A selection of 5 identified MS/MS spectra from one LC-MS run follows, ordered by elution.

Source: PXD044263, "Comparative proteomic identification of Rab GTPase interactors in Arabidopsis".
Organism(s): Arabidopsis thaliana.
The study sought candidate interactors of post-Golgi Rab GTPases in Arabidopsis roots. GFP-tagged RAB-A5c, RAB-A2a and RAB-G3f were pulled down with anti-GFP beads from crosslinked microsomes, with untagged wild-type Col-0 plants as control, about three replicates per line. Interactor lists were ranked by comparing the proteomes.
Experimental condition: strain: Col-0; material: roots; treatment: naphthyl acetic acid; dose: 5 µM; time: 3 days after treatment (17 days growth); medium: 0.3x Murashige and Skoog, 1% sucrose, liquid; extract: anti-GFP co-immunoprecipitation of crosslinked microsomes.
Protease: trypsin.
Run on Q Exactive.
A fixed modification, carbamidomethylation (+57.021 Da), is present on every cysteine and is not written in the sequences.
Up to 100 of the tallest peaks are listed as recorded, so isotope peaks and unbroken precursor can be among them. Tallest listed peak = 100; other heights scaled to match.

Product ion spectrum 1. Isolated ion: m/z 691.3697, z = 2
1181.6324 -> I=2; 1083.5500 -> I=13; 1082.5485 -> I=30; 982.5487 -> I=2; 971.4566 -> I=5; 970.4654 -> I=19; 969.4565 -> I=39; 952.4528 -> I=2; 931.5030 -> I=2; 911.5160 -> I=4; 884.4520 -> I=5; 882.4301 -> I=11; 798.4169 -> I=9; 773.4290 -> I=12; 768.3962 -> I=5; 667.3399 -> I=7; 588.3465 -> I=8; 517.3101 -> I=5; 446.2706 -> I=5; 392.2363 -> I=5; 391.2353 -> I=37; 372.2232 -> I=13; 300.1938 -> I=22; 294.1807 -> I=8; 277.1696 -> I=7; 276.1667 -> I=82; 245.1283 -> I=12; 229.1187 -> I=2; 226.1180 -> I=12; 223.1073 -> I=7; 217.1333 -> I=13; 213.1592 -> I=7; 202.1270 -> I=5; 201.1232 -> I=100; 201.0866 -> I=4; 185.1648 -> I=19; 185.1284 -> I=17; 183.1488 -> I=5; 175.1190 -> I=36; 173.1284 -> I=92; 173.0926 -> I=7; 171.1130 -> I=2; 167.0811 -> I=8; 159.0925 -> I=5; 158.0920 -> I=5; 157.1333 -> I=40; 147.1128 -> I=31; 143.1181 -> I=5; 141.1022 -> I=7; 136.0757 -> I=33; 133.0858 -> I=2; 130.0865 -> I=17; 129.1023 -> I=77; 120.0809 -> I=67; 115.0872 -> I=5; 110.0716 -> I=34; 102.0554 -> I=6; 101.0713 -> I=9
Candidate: SLVLSNTYLDTR
ID confidence: 99%
Runners-up: -
Elemental formula: C60H100N16O21 | Mass error: -0.0 ppm | Residues the ladder does not order: S1-L2, Y8-D10
Peak annotations: 175.12 -> y1 | 276.17 -> y2 | 667.34 -> y5 | 768.40 -> y6 | 882.43 -> y7 | 969.46 -> y8 | 1082.55 -> y9 | 201.12 -> b2 | 300.19 -> b3 | 158.09 -> y1-NH3 | 173.13 -> a2 | 185.16 -> internal LV-CO | 213.16 -> internal LV | 229.12 -> internal LD | 136.08 -> imm Y | 202.13 -> b2 isotope | 277.17 -> y2 isotope | 970.47 -> y8 isotope | 1083.55 -> y9 isotope

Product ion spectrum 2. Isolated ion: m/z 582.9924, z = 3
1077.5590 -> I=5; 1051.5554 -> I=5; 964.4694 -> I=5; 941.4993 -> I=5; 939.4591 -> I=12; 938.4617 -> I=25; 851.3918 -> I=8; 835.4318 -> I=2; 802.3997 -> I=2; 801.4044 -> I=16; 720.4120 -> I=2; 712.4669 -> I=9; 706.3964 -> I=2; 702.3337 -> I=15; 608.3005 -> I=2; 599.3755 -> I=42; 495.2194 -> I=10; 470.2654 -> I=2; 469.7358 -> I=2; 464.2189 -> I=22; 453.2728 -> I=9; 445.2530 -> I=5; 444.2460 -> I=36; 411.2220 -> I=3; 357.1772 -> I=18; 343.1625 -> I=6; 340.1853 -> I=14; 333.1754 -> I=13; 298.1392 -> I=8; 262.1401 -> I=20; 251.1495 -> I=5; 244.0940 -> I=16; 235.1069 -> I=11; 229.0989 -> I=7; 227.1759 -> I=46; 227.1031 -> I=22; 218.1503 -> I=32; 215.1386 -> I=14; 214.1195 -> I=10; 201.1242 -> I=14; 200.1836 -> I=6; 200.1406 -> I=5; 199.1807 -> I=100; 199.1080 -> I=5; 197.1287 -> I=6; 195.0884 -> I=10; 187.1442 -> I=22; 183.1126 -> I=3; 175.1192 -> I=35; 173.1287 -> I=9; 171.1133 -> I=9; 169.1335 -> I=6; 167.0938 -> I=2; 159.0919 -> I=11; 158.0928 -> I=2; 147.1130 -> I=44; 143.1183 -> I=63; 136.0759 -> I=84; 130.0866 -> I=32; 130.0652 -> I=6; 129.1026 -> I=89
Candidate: LLLLDQLHVEEPEAK
ID confidence: 99%
Runners-up: -
Elemental formula: C79H131N19O25 | Mass error: -0.6 ppm | Residues the ladder does not order: L3-Q6, P12-E13
Peak annotations: 147.11 -> y1 | 218.15 -> y2 | 444.25 -> y4 | 702.33 -> y6 | 801.40 -> y7 | 938.46 -> y8 | 469.74 -> y8++ | 1051.56 -> y9 | 227.18 -> b2 | 129.10 -> y1-H2O | 130.09 -> y1-NH3 | 200.14 -> y2-H2O | 201.12 -> y2-NH3 | 343.16 -> y6-NH3++ | 199.18 -> a2 | 298.14 -> internal PEA | 357.18 -> internal LDQ | 470.27 -> internal LLDQ | 495.22 -> internal HVEE | 200.18 -> a2 isotope | 445.25 -> y4 isotope | 939.46 -> y8 isotope

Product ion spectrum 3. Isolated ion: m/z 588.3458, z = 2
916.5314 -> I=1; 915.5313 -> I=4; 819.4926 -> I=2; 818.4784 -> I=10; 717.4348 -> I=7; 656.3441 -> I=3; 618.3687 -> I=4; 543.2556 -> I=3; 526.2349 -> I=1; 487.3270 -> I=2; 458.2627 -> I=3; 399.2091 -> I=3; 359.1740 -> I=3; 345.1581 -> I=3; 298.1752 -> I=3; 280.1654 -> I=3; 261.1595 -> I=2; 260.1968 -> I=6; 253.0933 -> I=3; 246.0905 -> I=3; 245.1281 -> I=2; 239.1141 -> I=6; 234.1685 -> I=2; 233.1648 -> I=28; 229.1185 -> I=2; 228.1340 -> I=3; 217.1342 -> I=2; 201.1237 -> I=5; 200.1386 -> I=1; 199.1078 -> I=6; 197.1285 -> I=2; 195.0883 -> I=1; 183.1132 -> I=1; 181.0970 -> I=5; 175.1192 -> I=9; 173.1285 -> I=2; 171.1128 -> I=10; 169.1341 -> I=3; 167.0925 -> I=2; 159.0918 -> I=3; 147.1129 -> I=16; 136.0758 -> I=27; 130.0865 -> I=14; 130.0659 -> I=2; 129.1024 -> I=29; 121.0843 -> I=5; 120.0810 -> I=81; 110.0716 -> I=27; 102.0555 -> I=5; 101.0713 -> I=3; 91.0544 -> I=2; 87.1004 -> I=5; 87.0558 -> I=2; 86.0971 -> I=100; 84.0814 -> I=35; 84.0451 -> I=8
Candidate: FIPTVMNLLK
ID confidence: 99%
Runners-up: -
Elemental formula: C56H94N12O13S | Mass error: -1.2 ppm | Residues the ladder does not order: F1-I2, N7-L8
Peak annotations: 147.11 -> y1 | 260.20 -> y2 | 487.33 -> y4 | 618.37 -> y5 | 717.43 -> y6 | 818.48 -> y7 | 915.53 -> y8 | 458.26 -> y8++ | 261.16 -> b2 | 129.10 -> y1-H2O | 130.09 -> y1-NH3 | 233.16 -> a2 | 171.11 -> internal PT-CO | 173.13 -> internal TV-CO | 181.10 -> internal PT-H2O | 183.11 -> internal TV-H2O | 199.11 -> internal PT | 200.14 -> internal NL-CO | 201.12 -> internal TV | 228.13 -> internal NL | 246.09 -> internal MN | 280.17 -> internal PTV-H2O | 298.18 -> internal PTV | 345.16 -> internal VMN | 359.17 -> internal MNL | 543.26 -> internal PTVMN | 656.34 -> internal PTVMNL | 84.08 -> imm K-NH3 | 86.10 -> imm L/I | 87.06 -> imm N | 120.08 -> imm F | 87.10 -> imm L/I isotope | 121.08 -> imm F isotope | 234.17 -> a2 isotope | 916.53 -> y8 isotope

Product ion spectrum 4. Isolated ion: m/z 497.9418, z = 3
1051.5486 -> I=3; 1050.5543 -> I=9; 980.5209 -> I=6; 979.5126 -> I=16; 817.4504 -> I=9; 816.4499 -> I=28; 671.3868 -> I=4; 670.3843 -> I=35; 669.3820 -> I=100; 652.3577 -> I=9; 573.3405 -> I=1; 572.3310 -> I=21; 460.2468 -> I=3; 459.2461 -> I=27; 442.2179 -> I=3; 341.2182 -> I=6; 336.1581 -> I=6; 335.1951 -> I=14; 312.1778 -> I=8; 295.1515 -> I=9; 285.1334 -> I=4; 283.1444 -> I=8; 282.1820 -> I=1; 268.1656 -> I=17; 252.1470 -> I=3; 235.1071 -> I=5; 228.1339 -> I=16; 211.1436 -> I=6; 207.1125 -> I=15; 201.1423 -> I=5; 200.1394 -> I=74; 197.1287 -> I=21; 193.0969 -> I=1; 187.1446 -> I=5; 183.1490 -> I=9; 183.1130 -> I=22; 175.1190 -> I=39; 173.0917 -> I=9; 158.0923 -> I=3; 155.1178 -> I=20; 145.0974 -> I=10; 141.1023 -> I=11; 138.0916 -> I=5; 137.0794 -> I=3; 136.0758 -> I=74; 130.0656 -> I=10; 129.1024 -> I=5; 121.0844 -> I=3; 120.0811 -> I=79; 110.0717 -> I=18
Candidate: NLLTAYFPLFHR
ID confidence: 99%
Runners-up: -
Elemental formula: C73H106N18O16 | Mass error: +0.1 ppm | Residues the ladder does not order: N1-L2
Peak annotations: 175.12 -> y1 | 312.18 -> y2 | 459.25 -> y3 | 572.33 -> y4 | 669.38 -> y5 | 335.20 -> y5++ | 816.45 -> y6 | 979.51 -> y7 | 1050.55 -> y8 | 228.13 -> b2 | 341.22 -> b3 | 158.09 -> y1-NH3 | 295.15 -> y2-NH3 | 442.22 -> y3-NH3 | 652.36 -> y5-NH3 | 200.14 -> a2 | 145.10 -> internal TA-CO | 173.09 -> internal TA | 183.15 -> internal PL-CO | 207.11 -> internal AY-CO | 211.14 -> internal PL | 235.11 -> internal AY | 285.13 -> internal FH | 336.16 -> internal TAY | 110.07 -> imm H | 120.08 -> imm F | 136.08 -> imm Y | 121.08 -> imm F isotope | 137.08 -> imm Y isotope | 201.14 -> a2 isotope | 460.25 -> y3 isotope | 670.38 -> y5 isotope | 671.39 -> y5 2nd isotope | 817.45 -> y6 isotope | 980.52 -> y7 isotope | 1051.55 -> y8 isotope

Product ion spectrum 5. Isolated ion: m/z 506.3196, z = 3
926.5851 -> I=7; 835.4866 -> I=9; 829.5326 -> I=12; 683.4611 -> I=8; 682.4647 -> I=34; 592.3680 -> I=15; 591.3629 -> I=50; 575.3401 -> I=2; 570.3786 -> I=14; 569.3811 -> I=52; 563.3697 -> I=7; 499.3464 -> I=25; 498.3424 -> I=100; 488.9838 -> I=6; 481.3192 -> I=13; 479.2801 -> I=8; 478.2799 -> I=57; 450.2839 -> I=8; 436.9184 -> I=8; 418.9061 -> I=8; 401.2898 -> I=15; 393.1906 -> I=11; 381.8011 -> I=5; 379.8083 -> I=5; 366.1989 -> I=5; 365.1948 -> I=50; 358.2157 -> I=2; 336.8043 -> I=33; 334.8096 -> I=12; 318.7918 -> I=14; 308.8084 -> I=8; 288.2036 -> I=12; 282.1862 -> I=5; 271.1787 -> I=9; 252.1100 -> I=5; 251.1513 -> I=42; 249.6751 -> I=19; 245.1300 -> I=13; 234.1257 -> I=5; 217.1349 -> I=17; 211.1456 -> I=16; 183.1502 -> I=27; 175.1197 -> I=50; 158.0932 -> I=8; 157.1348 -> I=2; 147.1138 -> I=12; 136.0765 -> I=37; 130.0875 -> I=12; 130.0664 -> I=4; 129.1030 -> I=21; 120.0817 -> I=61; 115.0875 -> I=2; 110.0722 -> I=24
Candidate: LHNLLPFLAPLLR
ID confidence: 90%
Runners-up: -
Elemental formula: C74H121N19O15 | Mass error: +5.3 ppm | Residues the ladder does not order: L1-H2
Peak annotations: 175.12 -> y1 | 288.20 -> y2 | 401.29 -> y3 | 498.34 -> y4 | 249.68 -> y4++ | 569.38 -> y5 | 682.46 -> y6 | 829.53 -> y7 | 926.59 -> y8 | 251.15 -> b2 | 365.19 -> b3 | 478.28 -> b4 | 591.36 -> b5 | 835.49 -> b7 | 158.09 -> y1-NH3 | 271.18 -> y2-NH3 | 481.32 -> y4-NH3 | 450.28 -> a4 | 563.37 -> a5 | 183.15 -> internal LP-CO | 211.15 -> internal LP | 217.13 -> internal PF-CO | 245.13 -> internal PF | 252.11 -> internal HN | 358.22 -> internal LPF | 110.07 -> imm H | 120.08 -> imm F | 366.20 -> b3 isotope | 479.28 -> b4 isotope | 499.35 -> y4 isotope | 592.37 -> b5 isotope